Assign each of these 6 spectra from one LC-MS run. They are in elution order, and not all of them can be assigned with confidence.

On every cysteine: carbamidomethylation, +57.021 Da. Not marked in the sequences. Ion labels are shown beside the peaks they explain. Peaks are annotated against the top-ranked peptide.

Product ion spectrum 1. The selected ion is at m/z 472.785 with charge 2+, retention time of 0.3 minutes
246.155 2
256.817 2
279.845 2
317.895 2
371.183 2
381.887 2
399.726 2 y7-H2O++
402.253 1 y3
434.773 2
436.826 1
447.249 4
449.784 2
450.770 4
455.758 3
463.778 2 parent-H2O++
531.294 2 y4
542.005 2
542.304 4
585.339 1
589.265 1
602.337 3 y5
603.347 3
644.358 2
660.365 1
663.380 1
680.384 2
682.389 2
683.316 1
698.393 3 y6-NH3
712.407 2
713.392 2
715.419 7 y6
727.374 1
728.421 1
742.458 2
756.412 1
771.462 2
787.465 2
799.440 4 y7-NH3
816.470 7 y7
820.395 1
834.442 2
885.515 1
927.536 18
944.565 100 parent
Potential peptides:
1) KTIAEARR (fairly high, 90%)

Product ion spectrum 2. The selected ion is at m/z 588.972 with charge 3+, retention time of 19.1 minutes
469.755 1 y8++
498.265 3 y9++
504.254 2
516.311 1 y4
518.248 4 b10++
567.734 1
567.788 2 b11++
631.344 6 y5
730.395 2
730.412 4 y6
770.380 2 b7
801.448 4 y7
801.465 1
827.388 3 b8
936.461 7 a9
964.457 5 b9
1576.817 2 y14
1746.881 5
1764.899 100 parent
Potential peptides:
1) TSQRPAEGHAVDELVR (fairly high, 90%)

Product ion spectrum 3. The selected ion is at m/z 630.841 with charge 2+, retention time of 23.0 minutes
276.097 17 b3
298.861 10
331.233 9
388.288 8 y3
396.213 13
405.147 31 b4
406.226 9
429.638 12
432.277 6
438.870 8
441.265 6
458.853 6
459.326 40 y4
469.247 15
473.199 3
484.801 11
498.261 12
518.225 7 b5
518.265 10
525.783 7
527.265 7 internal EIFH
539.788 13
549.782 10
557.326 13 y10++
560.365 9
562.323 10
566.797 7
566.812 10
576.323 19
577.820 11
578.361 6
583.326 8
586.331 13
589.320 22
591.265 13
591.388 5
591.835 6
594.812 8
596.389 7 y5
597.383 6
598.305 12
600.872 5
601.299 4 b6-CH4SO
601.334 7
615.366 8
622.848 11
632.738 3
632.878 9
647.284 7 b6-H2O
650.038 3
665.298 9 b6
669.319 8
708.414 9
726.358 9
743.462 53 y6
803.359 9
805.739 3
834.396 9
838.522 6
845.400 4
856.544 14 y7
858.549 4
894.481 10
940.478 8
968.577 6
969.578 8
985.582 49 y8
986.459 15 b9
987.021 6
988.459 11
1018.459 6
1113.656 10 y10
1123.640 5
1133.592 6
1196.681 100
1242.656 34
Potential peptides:
1) M[Oxidation]GAEIFHALKK (high, 99%)

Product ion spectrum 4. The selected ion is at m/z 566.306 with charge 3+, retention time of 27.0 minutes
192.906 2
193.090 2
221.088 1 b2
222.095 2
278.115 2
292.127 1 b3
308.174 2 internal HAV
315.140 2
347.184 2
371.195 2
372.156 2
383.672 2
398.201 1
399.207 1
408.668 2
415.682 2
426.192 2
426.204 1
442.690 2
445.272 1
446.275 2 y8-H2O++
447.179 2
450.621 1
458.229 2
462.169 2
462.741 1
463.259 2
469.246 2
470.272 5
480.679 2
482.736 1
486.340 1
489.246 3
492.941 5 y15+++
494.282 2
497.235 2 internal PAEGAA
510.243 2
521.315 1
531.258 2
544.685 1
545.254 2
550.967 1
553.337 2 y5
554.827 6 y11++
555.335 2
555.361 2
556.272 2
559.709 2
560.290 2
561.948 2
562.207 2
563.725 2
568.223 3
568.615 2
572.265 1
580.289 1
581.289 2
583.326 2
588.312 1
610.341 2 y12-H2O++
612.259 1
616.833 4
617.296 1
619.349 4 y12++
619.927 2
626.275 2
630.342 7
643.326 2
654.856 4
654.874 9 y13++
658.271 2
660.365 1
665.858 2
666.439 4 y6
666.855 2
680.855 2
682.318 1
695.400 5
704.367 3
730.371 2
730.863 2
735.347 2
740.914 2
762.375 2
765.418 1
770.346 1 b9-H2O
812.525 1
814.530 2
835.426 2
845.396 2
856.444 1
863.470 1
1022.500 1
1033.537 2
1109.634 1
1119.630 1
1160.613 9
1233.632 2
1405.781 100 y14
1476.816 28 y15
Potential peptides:
1) GYAPAEGAADKLHAVVK (fairly high, 90%)

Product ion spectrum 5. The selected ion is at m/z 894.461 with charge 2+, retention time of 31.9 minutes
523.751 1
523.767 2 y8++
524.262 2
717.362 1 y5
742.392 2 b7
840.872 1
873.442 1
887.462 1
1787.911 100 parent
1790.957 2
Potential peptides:
1) IITLEGDLTDEQRER (low, 60%)
2) none of these (low, 40%)

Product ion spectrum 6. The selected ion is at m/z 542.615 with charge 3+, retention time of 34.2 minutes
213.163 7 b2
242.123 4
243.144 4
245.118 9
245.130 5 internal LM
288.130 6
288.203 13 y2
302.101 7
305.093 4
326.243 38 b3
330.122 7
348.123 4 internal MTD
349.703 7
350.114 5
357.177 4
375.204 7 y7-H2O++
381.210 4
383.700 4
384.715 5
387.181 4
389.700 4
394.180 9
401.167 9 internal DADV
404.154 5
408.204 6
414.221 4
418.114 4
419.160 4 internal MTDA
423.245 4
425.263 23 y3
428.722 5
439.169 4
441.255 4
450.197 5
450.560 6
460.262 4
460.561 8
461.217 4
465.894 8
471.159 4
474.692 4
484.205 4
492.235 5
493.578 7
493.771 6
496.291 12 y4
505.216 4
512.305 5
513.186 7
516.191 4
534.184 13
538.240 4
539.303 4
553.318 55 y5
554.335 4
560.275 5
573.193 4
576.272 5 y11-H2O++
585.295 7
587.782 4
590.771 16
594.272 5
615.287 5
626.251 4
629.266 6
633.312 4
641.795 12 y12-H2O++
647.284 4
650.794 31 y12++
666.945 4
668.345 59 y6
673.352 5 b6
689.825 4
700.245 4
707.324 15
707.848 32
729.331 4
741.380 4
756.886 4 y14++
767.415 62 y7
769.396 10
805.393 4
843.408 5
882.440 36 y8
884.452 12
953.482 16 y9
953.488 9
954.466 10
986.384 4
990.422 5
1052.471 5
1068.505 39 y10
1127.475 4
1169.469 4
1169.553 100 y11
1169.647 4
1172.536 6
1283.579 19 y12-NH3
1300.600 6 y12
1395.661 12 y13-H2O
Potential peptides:
1) IVLMTDADVDGAHIR (high, 99%)

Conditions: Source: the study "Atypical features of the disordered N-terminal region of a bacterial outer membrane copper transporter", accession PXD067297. This sample is of Caulobacter vibrioides NA1000 origin. Conditions of this sample: strain: NA1000; medium: PYE. Proteins were subjected to digestion with trypsin. Tandem mass spectra were obtained on timsTOF Pro.